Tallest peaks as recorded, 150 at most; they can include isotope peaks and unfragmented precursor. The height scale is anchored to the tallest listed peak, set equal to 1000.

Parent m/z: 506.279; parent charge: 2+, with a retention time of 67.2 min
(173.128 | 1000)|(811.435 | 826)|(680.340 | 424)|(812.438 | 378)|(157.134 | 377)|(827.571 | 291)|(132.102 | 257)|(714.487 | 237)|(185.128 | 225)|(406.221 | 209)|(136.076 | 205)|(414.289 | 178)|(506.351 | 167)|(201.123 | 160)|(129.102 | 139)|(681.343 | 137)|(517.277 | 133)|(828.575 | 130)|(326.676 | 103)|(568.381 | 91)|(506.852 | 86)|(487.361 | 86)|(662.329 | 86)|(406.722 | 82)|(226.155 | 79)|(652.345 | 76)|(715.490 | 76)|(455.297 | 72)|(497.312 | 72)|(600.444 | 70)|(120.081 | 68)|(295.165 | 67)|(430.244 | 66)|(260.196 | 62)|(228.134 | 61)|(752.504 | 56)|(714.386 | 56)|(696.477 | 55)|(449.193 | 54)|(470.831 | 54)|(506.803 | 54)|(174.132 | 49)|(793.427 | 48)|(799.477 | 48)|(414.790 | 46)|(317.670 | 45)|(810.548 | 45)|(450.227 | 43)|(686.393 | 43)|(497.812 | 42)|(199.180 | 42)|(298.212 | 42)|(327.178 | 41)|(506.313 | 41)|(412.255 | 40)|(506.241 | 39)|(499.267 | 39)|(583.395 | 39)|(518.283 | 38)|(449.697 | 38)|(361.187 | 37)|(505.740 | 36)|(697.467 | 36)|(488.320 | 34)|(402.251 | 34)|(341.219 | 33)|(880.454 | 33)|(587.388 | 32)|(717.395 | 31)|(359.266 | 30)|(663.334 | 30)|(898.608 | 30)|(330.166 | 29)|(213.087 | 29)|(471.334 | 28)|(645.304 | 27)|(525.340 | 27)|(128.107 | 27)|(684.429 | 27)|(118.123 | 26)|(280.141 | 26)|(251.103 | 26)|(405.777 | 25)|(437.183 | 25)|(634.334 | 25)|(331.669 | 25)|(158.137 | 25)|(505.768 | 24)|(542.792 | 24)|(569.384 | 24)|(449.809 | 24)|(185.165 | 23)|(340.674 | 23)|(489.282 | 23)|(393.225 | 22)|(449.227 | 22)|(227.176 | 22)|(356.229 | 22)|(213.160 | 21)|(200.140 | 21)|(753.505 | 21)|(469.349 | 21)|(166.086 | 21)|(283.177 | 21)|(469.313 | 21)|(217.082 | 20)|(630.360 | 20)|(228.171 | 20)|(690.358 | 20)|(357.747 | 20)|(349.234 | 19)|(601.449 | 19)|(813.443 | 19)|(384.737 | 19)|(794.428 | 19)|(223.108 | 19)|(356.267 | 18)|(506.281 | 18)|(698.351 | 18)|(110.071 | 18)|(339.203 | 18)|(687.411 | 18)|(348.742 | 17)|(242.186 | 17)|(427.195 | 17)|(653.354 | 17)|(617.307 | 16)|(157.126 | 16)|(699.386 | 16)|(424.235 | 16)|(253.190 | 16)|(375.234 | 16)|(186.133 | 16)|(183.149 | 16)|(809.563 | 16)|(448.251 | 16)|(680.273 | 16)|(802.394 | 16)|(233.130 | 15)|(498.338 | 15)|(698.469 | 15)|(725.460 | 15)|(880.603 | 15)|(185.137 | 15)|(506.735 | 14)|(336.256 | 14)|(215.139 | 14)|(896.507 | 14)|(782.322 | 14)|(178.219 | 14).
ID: SIPKGFSYL (very high)
Modified residues: none; Theoretical neutral mass: 1010.5437 Da; Share of listed intensity explained: 44%; Cleavages seen: 5 of 8; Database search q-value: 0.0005; Precursor neutral mass: 1010.543 Da; Residues whose order the peaks leave open: S1-I2, K4-F6
Labelled peaks: 120.081 immonium F; 132.102 y1; 136.076 immonium Y; 173.128 a2; 174.132 a2 iso1; 201.123 b2; 283.177 int PKG; 295.165 y2; 406.221 y7²⁺; 406.722 y7²⁺ iso1; 430.244 int PKGF; 506.281 prec²⁺; 517.277 int PKGFS; 518.283 int PKGFS iso1; 630.360 b6; 680.340 int PKGFSY; 681.343 int PKGFSY iso1; 699.386 b7-H2O; 714.386 y6; 717.395 b7; 793.427 y7-H2O; 794.428 y7-H2O iso1; 811.435 y7; 812.438 y7 iso1; 813.443 y7 iso2; 880.454 b8
Looks chimeric with: ALLNIKVKL, charge 2, m/z 506.35; its peaks: 185.128 b2; 260.196 y2; 298.212 b3; 359.266 y3; 412.255 b4; 487.361 y4; 525.340 b5; 600.444 y5; 714.487 y6; 752.504 b7; 827.571 y7; 880.603 b8

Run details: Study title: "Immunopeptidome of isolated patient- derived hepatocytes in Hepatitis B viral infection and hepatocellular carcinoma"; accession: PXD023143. Sample organism: Homo sapiens. The peptides were measured without protease digestion. Spectra were acquired by HCD fragmentation; the instrument was Orbitrap Fusion Lumos.